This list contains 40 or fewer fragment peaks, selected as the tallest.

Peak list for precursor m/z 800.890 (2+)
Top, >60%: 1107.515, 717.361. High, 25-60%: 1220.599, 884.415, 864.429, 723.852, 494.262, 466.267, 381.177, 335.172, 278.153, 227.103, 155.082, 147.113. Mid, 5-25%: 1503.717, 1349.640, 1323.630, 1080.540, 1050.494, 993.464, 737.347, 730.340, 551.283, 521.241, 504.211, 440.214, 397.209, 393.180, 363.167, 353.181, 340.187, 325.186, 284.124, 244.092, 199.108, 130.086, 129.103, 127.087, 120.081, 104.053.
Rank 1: PGPELGGEFPVQDMK
Estimated confidence: 99%
Competing matches: nothing close
Elemental formula: C71H109N17O23S
Calculated monoisotopic mass: 1599.7603 Da
Explained intensity: 96%
Protein's organism: Mus musculus
Ion assignments:
147.113  y1
278.153  y2
393.180  y3
521.241  y4
717.361  y6
864.429  y7
993.464  y8
1050.494  y9
1107.515  y10
1220.599  y11
1349.640  y12
723.852  y13(2+)
1503.717  y14
155.082  b2
381.177  b4
494.262  b5
551.283  b6
737.347  b8
884.415  b9
1080.540  b11
1323.630  b13
129.103  y1-H2O
130.086  y1-NH3
504.211  y4-NH3
363.167  b4-H2O
127.087  a2
353.181  a4
466.267  a5
199.108  int PE-CO
227.103  int PE
244.092  int QD
284.124  int GPE
325.186  int PVQ
340.187  int PEL
397.209  int GPEL
440.214  int PVQD
104.053  immonium M
120.081  immonium F

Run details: In terms of species, the sample is from Mus musculus. The sample: strain: C57BL/10J; extract: SDS lysate, MED FASP LysC and trypsin digest. Cleavage enzyme: trypsin. MS instrument: Q Exactive HF | fragmentation: HCD.